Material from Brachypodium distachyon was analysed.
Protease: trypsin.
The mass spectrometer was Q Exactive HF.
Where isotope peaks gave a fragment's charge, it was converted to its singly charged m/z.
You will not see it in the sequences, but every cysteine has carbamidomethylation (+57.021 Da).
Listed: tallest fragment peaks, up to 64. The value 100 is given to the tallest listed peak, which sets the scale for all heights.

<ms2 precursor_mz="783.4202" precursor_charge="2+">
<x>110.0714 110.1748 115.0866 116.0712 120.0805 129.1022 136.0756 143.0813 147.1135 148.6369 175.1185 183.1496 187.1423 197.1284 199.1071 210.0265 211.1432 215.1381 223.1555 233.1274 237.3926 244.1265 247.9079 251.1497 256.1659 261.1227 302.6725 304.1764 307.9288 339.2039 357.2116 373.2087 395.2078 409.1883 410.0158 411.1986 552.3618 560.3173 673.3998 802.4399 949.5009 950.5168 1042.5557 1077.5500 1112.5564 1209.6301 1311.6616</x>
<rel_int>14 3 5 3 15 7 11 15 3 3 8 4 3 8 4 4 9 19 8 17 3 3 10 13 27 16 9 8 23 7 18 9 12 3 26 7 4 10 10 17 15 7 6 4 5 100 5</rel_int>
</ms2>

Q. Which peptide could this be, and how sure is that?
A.
- AALTPYFELTNAVR	99%

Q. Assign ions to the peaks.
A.
* 175.12 = y(1)
* 560.32 = y(5)
* 673.40 = y(6)
* 802.44 = y(7)
* 949.50 = y(8)
* 1112.56 = y(9)
* 1209.63 = y(10)
* 143.08 = b(2)
* 256.17 = b(3)
* 357.21 = b(4)
* 339.20 = b(4)-H2O
* 115.09 = a(2)
* 187.14 = internal-LT-CO
* 197.13 = internal-LT-H2O
* 199.11 = internal-TP
* 215.14 = internal-LT
* 233.13 = internal-PY-CO
* 261.12 = internal-PY
* 120.08 = imm. F
* 136.08 = imm. Y

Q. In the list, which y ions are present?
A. y1, y5, y6, y7, y8, y9 and y10.

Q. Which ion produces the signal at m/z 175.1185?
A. Identity of m/z 175.1185: y(1) - the last residue (R), charge 1+.

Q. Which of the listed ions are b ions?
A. b2, b3 and b4.

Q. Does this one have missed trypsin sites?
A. No, none.